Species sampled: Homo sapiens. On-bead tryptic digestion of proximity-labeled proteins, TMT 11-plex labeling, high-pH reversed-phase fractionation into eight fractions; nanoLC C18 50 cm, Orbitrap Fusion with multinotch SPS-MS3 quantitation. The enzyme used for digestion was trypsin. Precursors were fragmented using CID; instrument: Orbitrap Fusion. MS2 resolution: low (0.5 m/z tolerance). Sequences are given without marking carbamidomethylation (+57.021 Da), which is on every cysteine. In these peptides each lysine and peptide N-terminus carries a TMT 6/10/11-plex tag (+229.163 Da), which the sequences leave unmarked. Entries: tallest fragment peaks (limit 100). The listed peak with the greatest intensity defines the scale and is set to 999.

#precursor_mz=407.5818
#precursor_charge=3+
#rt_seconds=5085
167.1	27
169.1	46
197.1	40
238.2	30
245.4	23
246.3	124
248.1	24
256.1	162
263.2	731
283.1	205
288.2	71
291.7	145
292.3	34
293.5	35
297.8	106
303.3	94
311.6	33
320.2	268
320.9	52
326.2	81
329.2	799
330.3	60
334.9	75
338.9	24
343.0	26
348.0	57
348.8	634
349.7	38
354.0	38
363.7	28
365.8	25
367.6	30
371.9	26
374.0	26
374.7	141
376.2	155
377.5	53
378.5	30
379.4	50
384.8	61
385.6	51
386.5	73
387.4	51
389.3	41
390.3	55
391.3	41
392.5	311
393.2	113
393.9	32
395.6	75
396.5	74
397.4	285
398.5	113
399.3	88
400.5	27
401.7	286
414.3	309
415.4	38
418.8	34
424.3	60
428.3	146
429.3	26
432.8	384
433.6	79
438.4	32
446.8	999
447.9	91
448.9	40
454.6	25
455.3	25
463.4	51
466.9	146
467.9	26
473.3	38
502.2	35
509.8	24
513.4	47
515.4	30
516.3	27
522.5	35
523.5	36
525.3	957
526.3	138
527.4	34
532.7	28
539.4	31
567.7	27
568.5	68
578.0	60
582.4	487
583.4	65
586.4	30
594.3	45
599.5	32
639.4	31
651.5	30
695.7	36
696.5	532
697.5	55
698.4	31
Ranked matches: {"ALPANPVPGR": 0.99}
Mods: only the fixed ones | Intensity explained: 57% | From protein: Disintegrin and metalloproteinase domain-containing protein 19 (ADAM19, Q9H013) | Location: 861-870 | Protein's organism: Homo sapiens | Order not shown by the fragments: A1-L2, P3-A4, P8-R10
Fragment matches: y5++ 263.2; y6++ 320.2; y3 329.2; b5++ 348.8; b6++ 397.4; precursor-H2O+++ 401.7; b2 414.3; b2 13C 415.4; y4 428.3; y4 13C 429.3; b7++ 446.8; y5 525.3; y5 13C 526.3; b4 582.4; b4 13C 583.4; y6 639.4; b5 696.5; b5 13C 697.5